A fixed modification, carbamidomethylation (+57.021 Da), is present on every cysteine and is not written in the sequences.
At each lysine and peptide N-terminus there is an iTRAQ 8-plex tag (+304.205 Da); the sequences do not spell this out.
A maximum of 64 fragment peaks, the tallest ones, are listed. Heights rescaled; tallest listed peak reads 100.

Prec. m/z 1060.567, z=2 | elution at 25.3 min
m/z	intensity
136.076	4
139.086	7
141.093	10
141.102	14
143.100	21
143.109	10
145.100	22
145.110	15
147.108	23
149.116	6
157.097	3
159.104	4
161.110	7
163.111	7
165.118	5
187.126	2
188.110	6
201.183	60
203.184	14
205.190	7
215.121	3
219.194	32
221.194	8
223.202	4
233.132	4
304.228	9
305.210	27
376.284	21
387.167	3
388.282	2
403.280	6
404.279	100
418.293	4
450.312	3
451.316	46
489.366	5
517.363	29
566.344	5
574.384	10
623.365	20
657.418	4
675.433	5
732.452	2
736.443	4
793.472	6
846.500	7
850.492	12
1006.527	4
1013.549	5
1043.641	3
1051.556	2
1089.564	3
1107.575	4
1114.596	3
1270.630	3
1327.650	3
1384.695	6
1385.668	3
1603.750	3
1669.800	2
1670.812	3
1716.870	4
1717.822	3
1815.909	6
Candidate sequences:
1. VLGTGNCTYGGIGDK: very high, 99%
Bonds covered: 14 of 14 | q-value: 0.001 | Source protein: Large ribosomal subunit protein uL14 (rplN, B0JHZ3) | Location: 24-38 | Species: Microcystis aeruginosa | Observed mass: 2119.119 Da
Assigned peaks:
136.076	4	Imm-Y
139.086	7	?
141.093	10	?
141.102	14	?
143.100	21	?
143.109	10	?
145.100	22	?
145.110	15	?
147.108	23	?
149.116	6	?
157.097	3	?
159.104	4	?
161.110	7	?
163.111	7	?
165.118	5	?
187.126	2	?
188.110	6	?
201.183	60	?
203.184	14	?
205.190	7	?
215.121	3	?
219.194	32	?
221.194	8	?
223.202	4	?
233.132	4	?
304.228	9	?
305.210	27	intact tag
376.284	21	a1
387.167	3	?
388.282	2	?
403.280	6	?
404.279	100	b1
418.293	4	?
450.312	3	?
451.316	46	y1
489.366	5	a2
517.363	29	b2
566.344	5	y2
574.384	10	b3
623.365	20	y3
657.418	4	b4-H2O
675.433	5	b4
732.452	2	b5
736.443	4	y4
793.472	6	y5
846.500	7	b6
850.492	12	y6
1006.527	4	b7
1013.549	5	y7
1043.641	3	?
1051.556	2	parent-H2O++
1089.564	3	b8-H2O
1107.575	4	b8
1114.596	3	y8
1270.630	3	b9
1327.650	3	b10
1384.695	6	b11
1385.668	3	?
1603.750	3	y13
1669.800	2	b14
1670.812	3	b14 isotope
1716.870	4	y14
1717.822	3	?
1815.909	6	?

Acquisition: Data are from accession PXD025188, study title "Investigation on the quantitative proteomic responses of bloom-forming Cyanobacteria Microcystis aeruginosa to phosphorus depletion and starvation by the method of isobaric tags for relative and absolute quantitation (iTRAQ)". The sample material stems from Microcystis aeruginosa. The sample: strain: FACHB-905; material: cells; medium: BG-11 with varied phosphorus; time: 7 days; mixed conditions: phosphorus 5.4 mg/L (2 replicates), 0.054 mg/L (3 replicates), 0 mg/L (3 replicates); fraction: SCX fraction 6. Proteins were subjected to digestion with trypsin. Spectra from Q Exactive HF, fragmentation method HCD.